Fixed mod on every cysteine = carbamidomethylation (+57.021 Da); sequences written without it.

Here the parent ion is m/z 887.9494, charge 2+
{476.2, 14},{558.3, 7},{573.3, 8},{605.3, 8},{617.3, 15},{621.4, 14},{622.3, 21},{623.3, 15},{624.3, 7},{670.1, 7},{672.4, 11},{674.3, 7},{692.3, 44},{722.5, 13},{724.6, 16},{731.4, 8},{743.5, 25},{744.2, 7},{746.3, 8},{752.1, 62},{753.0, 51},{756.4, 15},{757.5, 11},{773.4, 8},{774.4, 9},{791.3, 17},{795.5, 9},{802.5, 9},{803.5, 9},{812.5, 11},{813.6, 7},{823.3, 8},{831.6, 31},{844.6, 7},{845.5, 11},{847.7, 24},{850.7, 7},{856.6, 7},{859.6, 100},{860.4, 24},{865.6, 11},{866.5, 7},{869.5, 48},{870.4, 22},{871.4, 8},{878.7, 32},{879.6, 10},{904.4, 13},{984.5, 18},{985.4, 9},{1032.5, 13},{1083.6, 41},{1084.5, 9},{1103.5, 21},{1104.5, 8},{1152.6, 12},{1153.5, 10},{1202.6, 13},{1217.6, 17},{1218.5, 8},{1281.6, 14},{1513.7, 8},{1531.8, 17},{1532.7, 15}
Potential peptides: {"DVVQMVAQLVSEDVDK": "secure"}
Formula: C75H127N19O28S | Monoisotopic mass: 1773.8819 Da | Explained intensity: 36% | Bond coverage: 10 of 15 | Residues the ladder does not order: D1-V3, Q4-M5, D13-V14, D15-K16
Interpreted peaks:
476.2 y4
573.3 b5
605.3 y5
672.4 b6
674.3 y6-H2O
692.3 y6
731.4 y13²⁺
743.5 b7
773.4 y7-H2O
774.4 y7-NH3
791.3 y7
871.4 b8
878.7 precursor-H2O²⁺
904.4 y8
984.5 b9
985.4 b9 M+1
1032.5 y9
1083.6 b10
1084.5 b10 M+1
1103.5 y10
1104.5 y10 M+1
1152.6 b11-H2O
1153.5 b11-H2O M+1
1202.6 y11
1281.6 b12-H2O
1513.7 b14

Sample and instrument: Sample conditions: run type: standard; material: synthetic tryptic peptide pool. Mass spectrometer Orbitrap Fusion ETD, fragmentation CID. Fragment tolerance: 0.5 m/z. Material: synthetic peptides.